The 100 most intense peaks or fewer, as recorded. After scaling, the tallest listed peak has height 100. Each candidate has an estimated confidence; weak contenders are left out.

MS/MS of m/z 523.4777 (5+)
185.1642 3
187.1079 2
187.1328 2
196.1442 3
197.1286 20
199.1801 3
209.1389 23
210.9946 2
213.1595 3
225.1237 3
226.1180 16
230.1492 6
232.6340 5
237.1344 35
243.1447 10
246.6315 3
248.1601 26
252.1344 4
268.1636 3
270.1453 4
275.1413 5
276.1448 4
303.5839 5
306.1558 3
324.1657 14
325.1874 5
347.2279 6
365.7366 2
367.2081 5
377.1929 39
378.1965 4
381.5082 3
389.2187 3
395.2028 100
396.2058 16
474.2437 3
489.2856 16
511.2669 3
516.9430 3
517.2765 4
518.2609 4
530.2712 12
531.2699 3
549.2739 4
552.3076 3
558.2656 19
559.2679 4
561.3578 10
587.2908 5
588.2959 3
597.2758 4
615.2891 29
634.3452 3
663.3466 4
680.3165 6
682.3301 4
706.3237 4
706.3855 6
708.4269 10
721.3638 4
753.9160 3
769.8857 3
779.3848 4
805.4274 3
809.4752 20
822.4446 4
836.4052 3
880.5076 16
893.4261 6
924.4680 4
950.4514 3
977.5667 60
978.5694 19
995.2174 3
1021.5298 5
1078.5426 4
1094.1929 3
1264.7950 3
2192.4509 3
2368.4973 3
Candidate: HVSAYGPGLSHGMVNKPATFTIVTK as its M+1 isotope [high, 90%]
Formula: C118H186N32O33S
Protein match: Filamin-C (FLNC, Q14315)
Residues: 1861-1885
Taxon: Homo sapiens
Observed mass: 2612.352 Da (M+1 peak)
Stretches of unproven order: H1-V2, G8-S10, G12-K16, T21-I22, T24-K25
Peak assignments:
mz,ion
185.1642,int. IV-CO
187.1079,int. VS
209.1389,a2
213.1595,int. IV
230.1492,y2-H2O
237.1344,b2
243.1447,int. NK
248.1601,y2
252.1344,int. PAT-H2O
268.1636,int. PGL
270.1453,int. PAT
306.1558,b3-H2O
324.1657,b3
325.1874,int. GPGL
347.2279,y3
367.2081,a4
377.1929,b4-H2O
378.1965,b4-H2O M+1
395.2028,b4
396.2058,b4 M+1
489.2856,y9 2+
518.2609,int. PATFT
530.2712,a5
531.2699,a5 M+1
549.2739,int. PGLSHG
558.2656,b5
559.2679,b5 M+1
561.3578,y5
587.2908,a6
588.2959,a6 M+1
597.2758,b6-H2O
615.2891,b6
634.3452,y18 3+
708.4269,y6
753.9160,y14 2+
809.4752,y7
822.4446,y15 2+
880.5076,y8
977.5667,y9
978.5694,y9 M+1

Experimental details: Origin (species): Homo sapiens. The sample: strain: primary adipose-derived stem cells; medium: StemPro E8 serum- and albumin-free medium; time: 24 h preconditioning; method: nanoUPLC C18 reversed phase, Q Exactive Plus, positive mode, label-free. The protease used was trypsin. Fragmentation type: HCD.